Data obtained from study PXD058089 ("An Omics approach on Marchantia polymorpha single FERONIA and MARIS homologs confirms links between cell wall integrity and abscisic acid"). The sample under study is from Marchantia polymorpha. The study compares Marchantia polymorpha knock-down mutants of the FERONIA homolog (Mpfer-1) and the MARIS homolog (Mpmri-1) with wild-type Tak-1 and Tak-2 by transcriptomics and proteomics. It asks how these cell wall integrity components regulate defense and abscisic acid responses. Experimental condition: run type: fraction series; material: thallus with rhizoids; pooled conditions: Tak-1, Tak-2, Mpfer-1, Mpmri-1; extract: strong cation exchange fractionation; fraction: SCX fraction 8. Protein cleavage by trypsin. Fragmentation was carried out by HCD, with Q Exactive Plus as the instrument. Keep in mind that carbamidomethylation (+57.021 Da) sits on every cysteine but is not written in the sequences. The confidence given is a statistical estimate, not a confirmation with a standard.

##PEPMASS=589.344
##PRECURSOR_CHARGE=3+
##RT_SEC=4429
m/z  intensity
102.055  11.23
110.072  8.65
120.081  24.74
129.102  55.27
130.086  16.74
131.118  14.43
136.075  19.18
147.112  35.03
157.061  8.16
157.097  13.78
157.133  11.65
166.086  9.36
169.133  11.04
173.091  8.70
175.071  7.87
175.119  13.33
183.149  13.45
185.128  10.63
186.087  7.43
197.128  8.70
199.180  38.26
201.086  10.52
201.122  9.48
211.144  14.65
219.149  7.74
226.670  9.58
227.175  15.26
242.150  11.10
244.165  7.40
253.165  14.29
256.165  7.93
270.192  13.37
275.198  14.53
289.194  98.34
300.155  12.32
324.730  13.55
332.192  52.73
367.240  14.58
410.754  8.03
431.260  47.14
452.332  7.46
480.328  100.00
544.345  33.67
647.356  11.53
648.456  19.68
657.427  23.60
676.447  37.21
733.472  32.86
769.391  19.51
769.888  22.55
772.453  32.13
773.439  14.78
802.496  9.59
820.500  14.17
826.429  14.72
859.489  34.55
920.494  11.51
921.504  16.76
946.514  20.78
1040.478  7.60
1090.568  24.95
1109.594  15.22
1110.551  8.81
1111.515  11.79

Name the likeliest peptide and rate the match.
1. LRPLPVGSSSDLLVGQK [0.99]

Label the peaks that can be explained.
m/z 480.328: b4
m/z 289.194: b5^2
m/z 129.102: y1-H2O
m/z 332.192: y3
m/z 431.260: y4
m/z 199.180: LL-CO internal
m/z 676.447: b6
m/z 147.112: y1
m/z 859.489: y8
m/z 544.345: y5
m/z 733.472: b7
m/z 772.453: y7
m/z 1090.568: y11
m/z 657.427: y6
m/z 946.514: y9
m/z 648.456: a6
m/z 130.086: y1-NH3
m/z 227.175: LL internal
m/z 1109.594: b11
m/z 211.144: PL internal
m/z 367.240: b3
m/z 253.165: b2-NH3
m/z 820.500: b8
m/z 157.097: VG internal
m/z 183.149: PL-CO internal
m/z 270.192: b2
m/z 175.119: b3-H2O^2
m/z 169.133: PV-CO internal
m/z 802.496: b8-H2O
m/z 197.128: PV internal
m/z 157.061: SS-H2O internal
m/z 410.754: b8^2
m/z 175.071: SS internal
m/z 452.332: a4
m/z 186.087: GQ internal